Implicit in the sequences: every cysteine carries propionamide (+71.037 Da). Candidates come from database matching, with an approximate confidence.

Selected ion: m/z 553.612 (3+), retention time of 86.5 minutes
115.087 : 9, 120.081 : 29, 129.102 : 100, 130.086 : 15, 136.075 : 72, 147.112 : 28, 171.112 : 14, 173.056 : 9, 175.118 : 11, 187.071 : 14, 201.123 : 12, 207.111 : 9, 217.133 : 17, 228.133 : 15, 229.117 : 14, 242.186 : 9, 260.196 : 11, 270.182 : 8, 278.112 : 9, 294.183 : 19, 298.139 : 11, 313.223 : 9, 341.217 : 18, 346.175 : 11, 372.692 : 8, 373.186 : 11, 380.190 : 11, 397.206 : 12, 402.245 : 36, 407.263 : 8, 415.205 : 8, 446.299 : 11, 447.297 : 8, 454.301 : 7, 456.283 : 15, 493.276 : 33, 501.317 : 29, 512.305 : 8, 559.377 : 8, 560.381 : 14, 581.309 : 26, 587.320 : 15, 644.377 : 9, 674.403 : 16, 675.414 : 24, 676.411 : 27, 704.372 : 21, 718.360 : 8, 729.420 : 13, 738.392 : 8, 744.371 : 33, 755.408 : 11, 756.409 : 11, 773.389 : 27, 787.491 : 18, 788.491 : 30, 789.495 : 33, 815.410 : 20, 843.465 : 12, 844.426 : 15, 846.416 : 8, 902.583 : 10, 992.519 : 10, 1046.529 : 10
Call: KVDIMADAAYCIFK (confidence 0.99)
Modifications: only the fixed ones; Formula: C75H119N17O21S2; Explained intensity: 39%; Bonds covered: 9 of 13; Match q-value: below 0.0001; Protein match: Hydroxysteroid dehydrogenase-like protein 2 (HSDL2, A4FUZ6); Protein positions: 220-233; Order taken from the database: K1-I4, A6-D7
Fragment ions: 120.081 imm(F); 129.102 y1-H2O+; 130.086 y1-NH3+; 136.075 imm(Y); 147.112 y1+; 294.183 y2+; 372.692 y5++; 407.263 y3+; 456.283 b4+; 581.309 y4+; 587.320 b5+; 744.371 y5+; 773.389 b7+; 815.410 y6+; 844.426 b8+

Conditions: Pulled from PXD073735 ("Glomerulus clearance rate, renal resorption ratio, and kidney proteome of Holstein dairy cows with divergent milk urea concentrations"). The sample originates from Bos taurus. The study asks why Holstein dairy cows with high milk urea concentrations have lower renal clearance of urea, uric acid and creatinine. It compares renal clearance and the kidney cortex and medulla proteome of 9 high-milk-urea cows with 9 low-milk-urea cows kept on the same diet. Proteins were proteolysed with trypsin. Which instrument? Q Exactive HF.